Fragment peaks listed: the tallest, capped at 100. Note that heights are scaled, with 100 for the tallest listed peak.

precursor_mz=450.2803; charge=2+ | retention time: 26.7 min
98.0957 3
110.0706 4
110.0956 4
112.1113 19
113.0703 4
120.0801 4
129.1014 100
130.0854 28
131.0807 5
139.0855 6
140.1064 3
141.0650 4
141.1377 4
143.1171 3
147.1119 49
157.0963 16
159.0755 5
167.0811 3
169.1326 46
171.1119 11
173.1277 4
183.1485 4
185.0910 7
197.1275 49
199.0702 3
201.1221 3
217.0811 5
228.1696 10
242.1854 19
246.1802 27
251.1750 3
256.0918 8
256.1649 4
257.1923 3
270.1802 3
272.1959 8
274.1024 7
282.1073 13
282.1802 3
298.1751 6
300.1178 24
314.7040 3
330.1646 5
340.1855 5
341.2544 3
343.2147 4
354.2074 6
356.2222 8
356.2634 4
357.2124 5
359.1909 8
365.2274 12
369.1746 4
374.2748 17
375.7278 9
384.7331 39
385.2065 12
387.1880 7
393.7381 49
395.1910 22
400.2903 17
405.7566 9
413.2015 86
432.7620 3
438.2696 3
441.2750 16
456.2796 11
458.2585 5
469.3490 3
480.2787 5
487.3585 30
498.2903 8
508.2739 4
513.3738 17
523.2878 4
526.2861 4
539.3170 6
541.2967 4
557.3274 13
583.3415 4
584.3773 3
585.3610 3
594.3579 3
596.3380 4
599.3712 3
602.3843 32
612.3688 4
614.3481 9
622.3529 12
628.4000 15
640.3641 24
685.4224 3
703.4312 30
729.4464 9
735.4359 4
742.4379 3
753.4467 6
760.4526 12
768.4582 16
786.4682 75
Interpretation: unknown
Observed mass: 898.546 Da

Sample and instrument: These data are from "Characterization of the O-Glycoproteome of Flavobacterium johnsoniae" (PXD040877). The sample under study is from Flavobacterium johnsoniae UW101. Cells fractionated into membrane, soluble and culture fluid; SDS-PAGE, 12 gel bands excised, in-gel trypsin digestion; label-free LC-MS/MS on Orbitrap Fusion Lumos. Sample conditions: strain: UW101; extract: SDS-PAGE gel bands, trypsin digest. Protein digestion was performed with trypsin. Acquisition instrument: Orbitrap Fusion Lumos.